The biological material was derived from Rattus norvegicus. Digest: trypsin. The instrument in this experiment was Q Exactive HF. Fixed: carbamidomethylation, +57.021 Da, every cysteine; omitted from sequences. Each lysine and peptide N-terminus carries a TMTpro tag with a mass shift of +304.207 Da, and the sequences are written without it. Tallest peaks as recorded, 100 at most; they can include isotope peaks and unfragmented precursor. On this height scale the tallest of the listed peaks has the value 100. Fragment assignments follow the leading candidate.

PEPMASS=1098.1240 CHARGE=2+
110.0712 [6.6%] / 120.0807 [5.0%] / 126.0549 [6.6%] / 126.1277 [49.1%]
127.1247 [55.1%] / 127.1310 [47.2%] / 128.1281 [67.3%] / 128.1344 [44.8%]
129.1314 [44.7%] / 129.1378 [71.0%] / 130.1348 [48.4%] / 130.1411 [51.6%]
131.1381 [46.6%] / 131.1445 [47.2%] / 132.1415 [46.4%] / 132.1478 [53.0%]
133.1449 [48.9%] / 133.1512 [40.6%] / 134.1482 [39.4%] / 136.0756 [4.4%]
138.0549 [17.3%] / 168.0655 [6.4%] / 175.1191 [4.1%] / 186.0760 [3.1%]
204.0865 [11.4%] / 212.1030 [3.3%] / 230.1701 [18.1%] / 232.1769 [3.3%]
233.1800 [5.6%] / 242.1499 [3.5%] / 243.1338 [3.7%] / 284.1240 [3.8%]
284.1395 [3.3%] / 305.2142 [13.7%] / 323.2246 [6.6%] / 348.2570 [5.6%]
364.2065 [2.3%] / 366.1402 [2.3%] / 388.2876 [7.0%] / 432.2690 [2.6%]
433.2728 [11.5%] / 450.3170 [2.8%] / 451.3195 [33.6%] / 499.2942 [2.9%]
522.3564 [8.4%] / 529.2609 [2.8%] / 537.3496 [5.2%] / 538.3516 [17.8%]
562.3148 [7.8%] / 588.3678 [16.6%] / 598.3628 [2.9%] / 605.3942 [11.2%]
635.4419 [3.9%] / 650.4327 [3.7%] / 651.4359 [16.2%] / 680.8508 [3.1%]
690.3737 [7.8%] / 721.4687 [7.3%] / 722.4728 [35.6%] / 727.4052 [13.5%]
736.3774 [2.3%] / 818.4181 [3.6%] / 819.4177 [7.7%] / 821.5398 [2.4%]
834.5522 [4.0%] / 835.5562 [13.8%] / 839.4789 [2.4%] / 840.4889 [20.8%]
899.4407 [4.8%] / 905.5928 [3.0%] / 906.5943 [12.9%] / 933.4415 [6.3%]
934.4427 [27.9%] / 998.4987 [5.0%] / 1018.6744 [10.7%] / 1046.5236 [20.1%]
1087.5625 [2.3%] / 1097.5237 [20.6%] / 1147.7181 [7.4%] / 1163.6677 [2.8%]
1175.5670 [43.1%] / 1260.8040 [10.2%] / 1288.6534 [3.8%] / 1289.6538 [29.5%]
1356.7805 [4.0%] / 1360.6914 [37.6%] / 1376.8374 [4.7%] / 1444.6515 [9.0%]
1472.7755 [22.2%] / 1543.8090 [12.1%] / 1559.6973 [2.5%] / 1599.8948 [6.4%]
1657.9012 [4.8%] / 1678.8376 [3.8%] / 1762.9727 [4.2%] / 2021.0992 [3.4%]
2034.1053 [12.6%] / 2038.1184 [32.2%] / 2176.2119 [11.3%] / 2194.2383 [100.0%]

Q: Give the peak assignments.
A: 451.3195 y(1), 538.3516 y(2), 651.4359 y(3), 722.4728 y(4), 835.5562 y(5), 906.5943 y(6), 1376.8374 y(10), 1762.9727 y(13), 433.2728 b(1), 562.3148 b(2), 690.3737 b(3), 819.4177 b(4), 934.4427 b(5), 1289.6538 b(8), 1360.6914 b(9), 1657.9012 b(12), 305.2142 intact tag, 126.1277 reporter, 127.1247 reporter, 127.1310 reporter, 128.1281 reporter, 128.1344 reporter, 129.1314 reporter, 129.1378 reporter, 130.1348 reporter, 130.1411 reporter, 131.1381 reporter, 131.1445 reporter, 132.1415 reporter, 132.1478 reporter, 133.1449 reporter, 133.1512 reporter, 134.1482 reporter

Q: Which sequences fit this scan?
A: QEQEDLELAIALSK
Chance of being right: 99%
Not ruled out: none

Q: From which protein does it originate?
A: Epidermal growth factor receptor pathway substrate 15 (Eps15, A0A8I5YC99), residues 914 to 927; it is shared, with other genes numbering 1.